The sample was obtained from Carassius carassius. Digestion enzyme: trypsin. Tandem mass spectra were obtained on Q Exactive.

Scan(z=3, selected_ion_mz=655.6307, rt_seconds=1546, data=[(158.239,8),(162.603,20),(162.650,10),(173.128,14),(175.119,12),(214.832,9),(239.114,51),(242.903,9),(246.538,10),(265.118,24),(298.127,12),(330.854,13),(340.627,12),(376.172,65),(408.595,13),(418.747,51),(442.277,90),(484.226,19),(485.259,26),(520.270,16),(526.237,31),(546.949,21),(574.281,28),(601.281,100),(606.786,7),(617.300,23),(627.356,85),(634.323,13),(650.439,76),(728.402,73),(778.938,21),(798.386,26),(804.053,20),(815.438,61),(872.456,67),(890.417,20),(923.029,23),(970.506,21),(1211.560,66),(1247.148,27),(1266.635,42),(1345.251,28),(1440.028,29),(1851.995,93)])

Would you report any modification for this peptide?
Yes, this peptide has phosphorylation on S8.

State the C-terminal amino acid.
Arginine, i.e. R.

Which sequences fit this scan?
THHPQPMS(ph)PGSTGQPLGR (0.99)

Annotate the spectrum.
y1 175.119; y4 442.277; y6 627.356; y7 728.402; y8 815.438; y9 872.456; y10 2+ 485.259; b2 239.114; b3 376.172; b5 601.281; y13-H3PO4 1266.635

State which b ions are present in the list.
b2, b3 and b5.